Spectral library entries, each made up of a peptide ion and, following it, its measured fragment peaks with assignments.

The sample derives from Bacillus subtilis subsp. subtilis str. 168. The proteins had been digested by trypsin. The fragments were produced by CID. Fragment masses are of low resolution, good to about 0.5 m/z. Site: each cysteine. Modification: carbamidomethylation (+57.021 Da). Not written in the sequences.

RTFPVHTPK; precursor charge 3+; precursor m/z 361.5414
m/z=110.1, int=8, id=Imm-H;
m/z=129.0, int=9, id=a1 or y1-H2O;
m/z=147.1, int=6, id=y1;
m/z=232.8, int=12;
m/z=239.1, int=8;
m/z=241.7, int=34, id=y4++;
m/z=244.1, int=7, id=y2;
m/z=251.6, int=37, id=b4++;
m/z=258.2, int=6, id=b2;
m/z=301.2, int=7, id=b5++;
m/z=330.8, int=15;
m/z=333.3, int=8;
m/z=338.8, int=7;
m/z=339.7, int=26, id=y6++;
m/z=345.2, int=24, id=y3;
m/z=347.0, int=14;
m/z=349.6, int=19;
m/z=354.9, int=9;
m/z=355.6, int=72, id=parent-H2O+++;
m/z=369.6, int=8, id=b6++;
m/z=398.4, int=18;
m/z=404.6, int=6;
m/z=405.2, int=100, id=b3;
m/z=406.2, int=20, id=b3 13C;
m/z=411.4, int=7, id=b7-H2O++;
m/z=420.3, int=23, id=b7++;
m/z=435.9, int=9;
m/z=446.0, int=11;
m/z=446.9, int=21;
m/z=460.0, int=11, id=b8-H2O++;
m/z=464.2, int=35, id=y8++;
m/z=465.2, int=9;
m/z=468.9, int=36, id=b8++;
m/z=477.7, int=16;
m/z=478.3, int=9;
m/z=482.3, int=53, id=y4;
m/z=483.4, int=10, id=y4 13C;
m/z=581.4, int=7, id=y5;
m/z=601.3, int=43, id=b5;
m/z=602.4, int=12, id=b5 13C
Chance of being right: 0.99